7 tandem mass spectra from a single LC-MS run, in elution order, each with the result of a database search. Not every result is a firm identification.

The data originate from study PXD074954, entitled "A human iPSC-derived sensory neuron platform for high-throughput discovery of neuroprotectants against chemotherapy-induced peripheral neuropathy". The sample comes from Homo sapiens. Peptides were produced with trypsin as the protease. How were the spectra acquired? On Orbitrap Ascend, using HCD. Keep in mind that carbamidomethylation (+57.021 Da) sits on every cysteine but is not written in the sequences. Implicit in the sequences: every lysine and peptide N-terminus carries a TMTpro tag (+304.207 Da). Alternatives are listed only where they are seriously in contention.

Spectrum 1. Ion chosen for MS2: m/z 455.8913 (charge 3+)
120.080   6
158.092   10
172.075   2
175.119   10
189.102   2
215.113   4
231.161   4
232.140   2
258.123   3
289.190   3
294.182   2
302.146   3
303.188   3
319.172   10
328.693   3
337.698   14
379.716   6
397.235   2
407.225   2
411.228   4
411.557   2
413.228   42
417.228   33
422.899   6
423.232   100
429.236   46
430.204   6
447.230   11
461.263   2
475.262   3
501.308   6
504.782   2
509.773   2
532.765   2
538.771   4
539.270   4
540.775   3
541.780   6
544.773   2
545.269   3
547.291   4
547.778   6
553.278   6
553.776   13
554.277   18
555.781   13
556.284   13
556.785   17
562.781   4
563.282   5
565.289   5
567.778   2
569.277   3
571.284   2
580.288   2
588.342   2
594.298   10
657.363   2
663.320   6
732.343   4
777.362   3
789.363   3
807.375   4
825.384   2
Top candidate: RGSS[Phospho]FQSGR
Conf.: very likely
Also possible: none found
Elemental formula: C47[13C]7H90N17[15N]2O20P
Precursor mass error: -0.1 ppm
Bonds covered: 7 of 8
Ions assigned:
120.080   6 [Imm-F]
158.092   10 [y1-NH3]
172.075   2 [?]
175.119   10 [y1]
189.102   2 [?]
215.113   4 [y2-NH3]
231.161   4 [b1(2+)]
232.140   2 [y2]
258.123   3 [?]
289.190   3 [?]
294.182   2 [b3-H2O(2+)]
302.146   3 [y3-NH3]
303.188   3 [b3(2+)]
319.172   10 [y3]
328.693   3 [?]
337.698   14 [b4-H3PO4(2+)]
379.716   6 [?]
397.235   2 [?]
407.225   2 [?]
411.228   4 [b5-H3PO4(2+)]
411.557   2 [?]
413.228   42 [?]
417.228   33 [?]
422.899   6 [?]
423.232   100 [parent-H3PO4(3+)]
429.236   46 [?]
430.204   6 [y4-NH3]
447.230   11 [y4]
461.263   2 [?]
475.262   3 [b6-H3PO4(2+)]
501.308   6 [b2-NH3]
504.782   2 [?]
509.773   2 [?]
532.765   2 [?]
538.771   4 [?]
539.270   4 [?]
540.775   3 [?]
541.780   6 [?]
544.773   2 [?]
545.269   3 [?]
547.291   4 [b8-H3PO4(2+)]
547.778   6 [?]
553.278   6 [?]
553.776   13 [?]
554.277   18 [?]
555.781   13 [?]
556.284   13 [?]
556.785   17 [?]
562.781   4 [?]
563.282   5 [?]
565.289   5 [?]
567.778   2 [?]
569.277   3 [?]
571.284   2 [?]
580.288   2 [?]
588.342   2 [b3-NH3]
594.298   10 [y5]
657.363   2 [?]
663.320   6 [y6-H3PO4]
732.343   4 [?]
777.362   3 [?]
789.363   3 [?]
807.375   4 [y8-H3PO4]
825.384   2 [?]

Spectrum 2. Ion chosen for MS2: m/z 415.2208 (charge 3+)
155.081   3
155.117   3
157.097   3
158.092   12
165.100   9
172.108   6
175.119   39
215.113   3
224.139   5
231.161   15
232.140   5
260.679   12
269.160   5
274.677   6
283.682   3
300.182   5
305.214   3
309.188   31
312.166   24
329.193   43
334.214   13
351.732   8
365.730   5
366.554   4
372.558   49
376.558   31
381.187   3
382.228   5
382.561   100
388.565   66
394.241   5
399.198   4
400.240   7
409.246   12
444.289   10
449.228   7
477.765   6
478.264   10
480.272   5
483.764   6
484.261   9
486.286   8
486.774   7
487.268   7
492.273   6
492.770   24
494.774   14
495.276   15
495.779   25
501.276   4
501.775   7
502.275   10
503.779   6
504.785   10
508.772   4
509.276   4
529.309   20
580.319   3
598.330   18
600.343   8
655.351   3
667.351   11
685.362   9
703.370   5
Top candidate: RSS[Phospho]LSPGR
Conf.: very likely
Also possible: SRS[Phospho]LSPGR (long shot)
Elemental formula: C42[13C]7H88N15[15N]2O18P
Precursor mass error: -0.1 ppm
Bonds covered: 6 of 7
Ions assigned, assuming the first:
155.081   3 [PG internal]
155.117   3 [?]
157.097   3 [?]
158.092   12 [y1-NH3]
165.100   9 [y3(2+)]
172.108   6 [?]
175.119   39 [y1]
215.113   3 [y2-NH3]
224.139   5 [?]
231.161   15 [b1(2+)]
232.140   5 [y2]
260.679   12 [?]
269.160   5 [?]
274.677   6 [b2(2+)]
283.682   3 [?]
300.182   5 [?]
305.214   3 [cleaved tag]
309.188   31 [b3-H3PO4(2+)]
312.166   24 [y3-NH3]
329.193   43 [y3]
334.214   13 [?]
351.732   8 [?]
365.730   5 [b4-H3PO4(2+)]
366.554   4 [?]
372.558   49 [?]
376.558   31 [?]
381.187   3 [?]
382.228   5 [?]
382.561   100 [parent-H3PO4(3+)]
388.565   66 [?]
394.241   5 [?]
399.198   4 [y4-NH3]
400.240   7 [?]
409.246   12 [b5-H3PO4(2+)]
444.289   10 [?]
449.228   7 [b5-H2O(2+)]
477.765   6 [?]
478.264   10 [?]
480.272   5 [?]
483.764   6 [?]
484.261   9 [?]
486.286   8 [b7-H3PO4(2+)]
486.774   7 [?]
487.268   7 [?]
492.273   6 [?]
492.770   24 [?]
494.774   14 [?]
495.276   15 [?]
495.779   25 [?]
501.276   4 [?]
501.775   7 [?]
502.275   10 [?]
503.779   6 [?]
504.785   10 [?]
508.772   4 [?]
509.276   4 [?]
529.309   20 [y5]
580.319   3 [?]
598.330   18 [y6-H3PO4]
600.343   8 [?]
655.351   3 [?]
667.351   11 [?]
685.362   9 [y7-H3PO4]
703.370   5 [?]

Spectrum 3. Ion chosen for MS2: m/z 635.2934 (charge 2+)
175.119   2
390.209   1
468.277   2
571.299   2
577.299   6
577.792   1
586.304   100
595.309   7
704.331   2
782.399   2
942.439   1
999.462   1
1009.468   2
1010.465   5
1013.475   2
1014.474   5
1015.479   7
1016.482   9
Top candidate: YS[Phospho]TGSQSR
Conf.: long shot
Also possible: YSTGS[Phospho]QSR (long shot); YST[Phospho]GSQSR (long shot)
The peaks do not settle the modification site.
Ions assigned, assuming the first:
175.119   2 [y1]
390.209   1 [y3]
468.277   2 [b1]
571.299   2 [?]
577.299   6 [?]
577.792   1 [?]
586.304   100 [parent-H3PO4(2+)]
595.309   7 [?]
704.331   2 [y7-H3PO4]
782.399   2 [b5-H3PO4]
942.439   1 [?]
999.462   1 [?]
1009.468   2 [?]
1010.465   5 [?]
1013.475   2 [?]
1014.474   5 [?]
1015.479   7 [?]
1016.482   9 [?]

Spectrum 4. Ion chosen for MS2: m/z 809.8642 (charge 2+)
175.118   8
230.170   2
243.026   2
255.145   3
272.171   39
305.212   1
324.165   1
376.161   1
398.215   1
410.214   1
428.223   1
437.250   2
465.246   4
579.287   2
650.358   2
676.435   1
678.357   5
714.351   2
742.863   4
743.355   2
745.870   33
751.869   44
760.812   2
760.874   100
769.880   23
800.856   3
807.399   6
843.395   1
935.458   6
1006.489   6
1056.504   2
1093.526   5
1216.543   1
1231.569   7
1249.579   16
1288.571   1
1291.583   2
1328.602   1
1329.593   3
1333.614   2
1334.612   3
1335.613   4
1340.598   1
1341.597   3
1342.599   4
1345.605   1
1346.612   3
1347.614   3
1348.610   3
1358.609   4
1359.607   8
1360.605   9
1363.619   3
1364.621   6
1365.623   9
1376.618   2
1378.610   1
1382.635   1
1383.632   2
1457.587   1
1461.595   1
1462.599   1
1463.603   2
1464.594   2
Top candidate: CGGVEQASSS[Phospho]PR
Conf.: very likely
Also possible: none found
Elemental formula: C55[13C]7H105N18[15N]2O26PS
Precursor mass error: -0.3 ppm
Bonds covered: 9 of 11
Ions assigned:
175.118   8 [y1]
230.170   2 [?]
243.026   2 [?]
255.145   3 [y2-NH3]
272.171   39 [y2]
305.212   1 [cleaved tag]
324.165   1 [?]
376.161   1 [?]
398.215   1 [?]
410.214   1 [?]
428.223   1 [y4-H3PO4]
437.250   2 [a1]
465.246   4 [b1]
579.287   2 [b3]
650.358   2 [a4]
676.435   1 [?]
678.357   5 [b4]
714.351   2 [y7-H3PO4]
742.863   4 [?]
743.355   2 [?]
745.870   33 [?]
751.869   44 [?]
760.812   2 [?]
760.874   100 [parent-H3PO4(2+)]
769.880   23 [?]
800.856   3 [parent-H2O(2+)]
807.399   6 [b5]
843.395   1 [y8-H3PO4]
935.458   6 [b6]
1006.489   6 [b7]
1056.504   2 [y11-H3PO4]
1093.526   5 [b8]
1216.543   1 [?]
1231.569   7 [?]
1249.579   16 [b10-H3PO4]
1288.571   1 [?]
1291.583   2 [?]
1328.602   1 [?]
1329.593   3 [?]
1333.614   2 [?]
1334.612   3 [?]
1335.613   4 [?]
1340.598   1 [?]
1341.597   3 [?]
1342.599   4 [?]
1345.605   1 [?]
1346.612   3 [?]
1347.614   3 [?]
1348.610   3 [?]
1358.609   4 [?]
1359.607   8 [?]
1360.605   9 [?]
1363.619   3 [?]
1364.621   6 [?]
1365.623   9 [?]
1376.618   2 [?]
1378.610   1 [?]
1382.635   1 [?]
1383.632   2 [?]
1457.587   1 [?]
1461.595   1 [?]
1462.599   1 [?]
1463.603   2 [?]
1464.594   2 [?]

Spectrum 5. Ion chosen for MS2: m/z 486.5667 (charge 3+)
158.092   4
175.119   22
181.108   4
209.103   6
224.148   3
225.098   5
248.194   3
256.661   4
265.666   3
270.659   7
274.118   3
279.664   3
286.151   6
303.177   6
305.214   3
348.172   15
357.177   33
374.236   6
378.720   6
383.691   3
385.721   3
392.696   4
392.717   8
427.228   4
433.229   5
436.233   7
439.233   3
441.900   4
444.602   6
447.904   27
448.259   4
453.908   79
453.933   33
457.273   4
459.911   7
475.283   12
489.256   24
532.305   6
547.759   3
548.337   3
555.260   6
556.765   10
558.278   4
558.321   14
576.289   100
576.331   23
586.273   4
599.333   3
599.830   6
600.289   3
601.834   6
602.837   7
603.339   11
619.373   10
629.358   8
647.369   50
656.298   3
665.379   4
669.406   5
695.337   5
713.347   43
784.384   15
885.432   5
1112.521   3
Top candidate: S[Phospho]TTAHSWQR
Conf.: very likely
Also possible: ST[Phospho]TAHSWQR (long shot)
The peaks do not settle the modification site.
Elemental formula: C53[13C]7H94N17[15N]2O21P
Precursor mass error: -0.1 ppm
Bonds covered: 7 of 8
Ions assigned, assuming the first:
158.092   4 [y1-NH3]
175.119   22 [y1]
181.108   4 [AH-CO internal]
209.103   6 [AH internal]
224.148   3 [?]
225.098   5 [HS internal]
248.194   3 [?]
256.661   4 [?]
265.666   3 [?]
270.659   7 [?]
274.118   3 [SW internal]
279.664   3 [?]
286.151   6 [y2-NH3]
303.177   6 [y2]
305.214   3 [cleaved tag]
348.172   15 [y5-H2O(2+)]
357.177   33 [y5(2+)]
374.236   6 [?]
378.720   6 [?]
383.691   3 [y6-H2O(2+)]
385.721   3 [?]
392.696   4 [y6(2+)]
392.717   8 [b5-H3PO4(2+)]
427.228   4 [?]
433.229   5 [?]
436.233   7 [b6-H3PO4(2+)]
439.233   3 [?]
441.900   4 [?]
444.602   6 [?]
447.904   27 [?]
448.259   4 [?]
453.908   79 [parent-H3PO4(3+)]
453.933   33 [?]
457.273   4 [?]
459.911   7 [?]
475.283   12 [b2-H3PO4]
489.256   24 [y3]
532.305   6 [?]
547.759   3 [?]
548.337   3 [?]
555.260   6 [?]
556.765   10 [?]
558.278   4 [y4-H2O]
558.321   14 [?]
576.289   100 [y4]
576.331   23 [b3-H3PO4]
586.273   4 [?]
599.333   3 [?]
599.830   6 [?]
600.289   3 [?]
601.834   6 [?]
602.837   7 [?]
603.339   11 [?]
619.373   10 [?]
629.358   8 [?]
647.369   50 [b4-H3PO4]
656.298   3 [b3-H2O]
665.379   4 [?]
669.406   5 [?]
695.337   5 [y5-H2O]
713.347   43 [y5]
784.384   15 [y6]
885.432   5 [y7]
1112.521   3 [?]

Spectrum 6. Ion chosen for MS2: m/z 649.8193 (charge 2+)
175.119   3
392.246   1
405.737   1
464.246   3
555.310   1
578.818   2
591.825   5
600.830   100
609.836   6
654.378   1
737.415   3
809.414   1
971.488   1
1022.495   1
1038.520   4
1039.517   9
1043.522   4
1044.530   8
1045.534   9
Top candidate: SYVT[Phospho]TSTR
Conf.: very likely
Also possible: none found
Elemental formula: C46[13C]7H89N12[15N]2O21P
Precursor mass error: +0.0 ppm
Bonds covered: 5 of 7
Ions assigned:
175.119   3 [y1]
392.246   1 [b1]
405.737   1 [?]
464.246   3 [y4]
555.310   1 [b2]
578.818   2 [?]
591.825   5 [?]
600.830   100 [parent-H3PO4(2+)]
609.836   6 [?]
654.378   1 [b3]
737.415   3 [b4-H3PO4]
809.414   1 [y7-H3PO4]
971.488   1 [?]
1022.495   1 [?]
1038.520   4 [?]
1039.517   9 [?]
1043.522   4 [?]
1044.530   8 [?]
1045.534   9 [?]

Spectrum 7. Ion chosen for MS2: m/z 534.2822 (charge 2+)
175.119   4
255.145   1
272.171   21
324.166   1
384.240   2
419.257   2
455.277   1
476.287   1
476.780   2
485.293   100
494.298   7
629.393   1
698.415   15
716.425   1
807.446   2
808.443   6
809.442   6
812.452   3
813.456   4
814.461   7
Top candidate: GGPLS[Phospho]PR
Conf.: near certain
Also possible: none found
Elemental formula: C37[13C]7H76N11[15N]2O15P
Precursor mass error: +0.1 ppm
Bonds covered: 4 of 6
Ions assigned:
175.119   4 [y1]
255.145   1 [y2-NH3]
272.171   21 [y2]
324.166   1 [?]
384.240   2 [?]
419.257   2 [b2]
455.277   1 [?]
476.287   1 [?]
476.780   2 [?]
485.293   100 [parent-H3PO4(2+)]
494.298   7 [?]
629.393   1 [b4]
698.415   15 [b5-H3PO4]
716.425   1 [?]
807.446   2 [?]
808.443   6 [?]
809.442   6 [?]
812.452   3 [?]
813.456   4 [?]
814.461   7 [?]